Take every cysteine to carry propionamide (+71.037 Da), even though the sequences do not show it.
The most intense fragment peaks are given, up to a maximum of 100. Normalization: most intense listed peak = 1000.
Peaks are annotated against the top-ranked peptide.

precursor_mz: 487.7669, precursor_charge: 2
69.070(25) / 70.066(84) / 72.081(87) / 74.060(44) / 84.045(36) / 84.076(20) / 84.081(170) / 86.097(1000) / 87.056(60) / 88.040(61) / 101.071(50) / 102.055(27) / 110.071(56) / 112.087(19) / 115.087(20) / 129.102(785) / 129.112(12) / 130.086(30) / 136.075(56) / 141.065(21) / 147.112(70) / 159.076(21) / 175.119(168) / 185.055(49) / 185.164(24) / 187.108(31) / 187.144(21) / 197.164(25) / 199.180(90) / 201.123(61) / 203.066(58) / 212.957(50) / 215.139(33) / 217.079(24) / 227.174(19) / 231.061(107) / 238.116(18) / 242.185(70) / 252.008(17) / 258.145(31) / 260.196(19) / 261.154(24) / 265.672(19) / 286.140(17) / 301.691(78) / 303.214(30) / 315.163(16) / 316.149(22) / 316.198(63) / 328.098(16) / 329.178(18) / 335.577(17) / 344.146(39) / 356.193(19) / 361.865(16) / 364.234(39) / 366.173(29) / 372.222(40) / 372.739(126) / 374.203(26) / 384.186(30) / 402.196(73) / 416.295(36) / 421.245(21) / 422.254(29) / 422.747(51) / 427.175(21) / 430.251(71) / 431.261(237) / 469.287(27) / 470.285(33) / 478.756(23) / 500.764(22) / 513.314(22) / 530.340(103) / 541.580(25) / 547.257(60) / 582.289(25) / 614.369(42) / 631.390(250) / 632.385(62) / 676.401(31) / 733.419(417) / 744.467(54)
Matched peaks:
- y1+ +R, 175.119
- y2+ +K, 303.214
- y3+ +L, 416.295
- y4+ +N, 530.340
- y4++, 265.672
- y5+ +T, 631.390
- y5++, 316.198
- y6+ +I, 744.467
- y6++, 372.739
- y7++ +D, 430.251
- b2+ +DD, 231.061
- b3+ +I, 344.146
- y4-NH3+, 513.314
- y5-NH3+, 614.369
- y6-NH3++, 364.234
- y7-H2O++, 421.245
- b4-H2O+, 427.175
- a1+, 88.040
- a2+, 203.066
- a3+, 316.149
- parent-H2O++, 478.756
- Imm-T, 74.060
- Imm-K-NH3, 84.081
- Imm-L/I, 86.097
- Imm-N, 87.056
- Imm-R-NH3, 112.087
- Imm-R, 129.112
Best match: DDITNLKR [confident, 99%]
Mods: none
Molecular formula: C40H71N13O15
Monoisotopic mass: 973.5193 Da
Precursor mass error: -0.0 ppm
Share of listed intensity explained: 44%
Cleavages seen: 7 of 7
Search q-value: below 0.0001
Protein match: Cubilin (CUBN, F1MKV7)
Position in protein: 87-94
Taxon: Bos taurus
Residues the ladder does not order: none

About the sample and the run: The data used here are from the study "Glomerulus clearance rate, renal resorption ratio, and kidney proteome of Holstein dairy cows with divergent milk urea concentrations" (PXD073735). The sample was obtained from Bos taurus. Experimental condition: strain: German Holstein; material: kidney cortex and medulla; medium: total mixed ration, 15% crude protein. For digestion, trypsin was used. Spectra from Q Exactive HF.